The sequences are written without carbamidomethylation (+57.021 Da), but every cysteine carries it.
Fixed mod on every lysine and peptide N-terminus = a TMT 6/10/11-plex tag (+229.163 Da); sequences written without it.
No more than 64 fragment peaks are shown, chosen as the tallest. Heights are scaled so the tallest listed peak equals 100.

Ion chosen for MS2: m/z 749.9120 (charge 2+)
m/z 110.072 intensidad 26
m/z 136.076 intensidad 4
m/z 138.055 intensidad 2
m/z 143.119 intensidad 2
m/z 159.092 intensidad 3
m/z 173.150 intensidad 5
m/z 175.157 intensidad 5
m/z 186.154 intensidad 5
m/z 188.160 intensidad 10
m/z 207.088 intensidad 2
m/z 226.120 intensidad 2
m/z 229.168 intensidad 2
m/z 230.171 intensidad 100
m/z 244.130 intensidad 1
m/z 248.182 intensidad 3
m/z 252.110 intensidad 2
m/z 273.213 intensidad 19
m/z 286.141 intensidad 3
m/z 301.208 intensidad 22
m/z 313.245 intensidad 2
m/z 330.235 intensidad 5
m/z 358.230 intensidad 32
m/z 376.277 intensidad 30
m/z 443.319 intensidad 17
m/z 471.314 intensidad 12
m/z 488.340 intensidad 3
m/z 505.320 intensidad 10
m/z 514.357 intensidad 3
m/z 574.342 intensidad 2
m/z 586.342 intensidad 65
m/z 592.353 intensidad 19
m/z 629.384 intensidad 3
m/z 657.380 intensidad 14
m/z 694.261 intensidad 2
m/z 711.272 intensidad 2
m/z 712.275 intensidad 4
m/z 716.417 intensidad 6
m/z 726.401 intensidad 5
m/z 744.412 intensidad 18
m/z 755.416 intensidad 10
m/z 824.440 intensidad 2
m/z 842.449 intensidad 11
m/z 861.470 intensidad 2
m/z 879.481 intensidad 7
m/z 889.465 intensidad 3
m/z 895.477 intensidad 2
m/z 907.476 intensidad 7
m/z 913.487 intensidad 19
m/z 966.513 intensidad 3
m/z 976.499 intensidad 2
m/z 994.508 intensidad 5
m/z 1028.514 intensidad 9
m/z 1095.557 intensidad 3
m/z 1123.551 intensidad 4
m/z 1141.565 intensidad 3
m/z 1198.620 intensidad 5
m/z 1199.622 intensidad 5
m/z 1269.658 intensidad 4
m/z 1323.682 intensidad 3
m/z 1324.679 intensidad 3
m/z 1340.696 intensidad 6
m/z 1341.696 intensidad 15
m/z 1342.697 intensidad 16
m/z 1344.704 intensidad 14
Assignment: AGIN[Deamidated]ASYSEK
Conf.: very high
Lower-ranked matches: none
Molecular formula: C60[13C]8H109N13[15N]2O22
Precursor mass error: +0.9 ppm
Protein's organism: Mus musculus
Precursor neutral mass: 1497.809 Da
Fragment annotation: 136.076 immonium Y; 230.171 tag ion; 273.213 a1; 286.141 int GIN[Deamidated]; 301.208 b1; 330.235 a2; 358.230 b2; 376.277 y1; 443.319 a3; 471.314 b3; 505.320 y2; 574.342 y3-H2O; 586.342 b4; 592.353 y3; 629.384 a5; 657.380 b5; 716.417 a6; 726.401 b6-H2O; 744.412 b6; 755.416 y4; 824.440 y5-H2O; 842.449 y5; 879.481 a7; 889.465 b7-H2O; 895.477 y6-H2O; 907.476 b7; 913.487 y6; 966.513 a8; 976.499 b8-H2O; 994.508 b8; 1028.514 y7; 1095.557 a9; 1123.551 b9; 1198.620 y9; 1199.622 y9 M+1

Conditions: Sample from Mus musculus. Sample details: strain: C57BL/6J; material: pancreatic islets.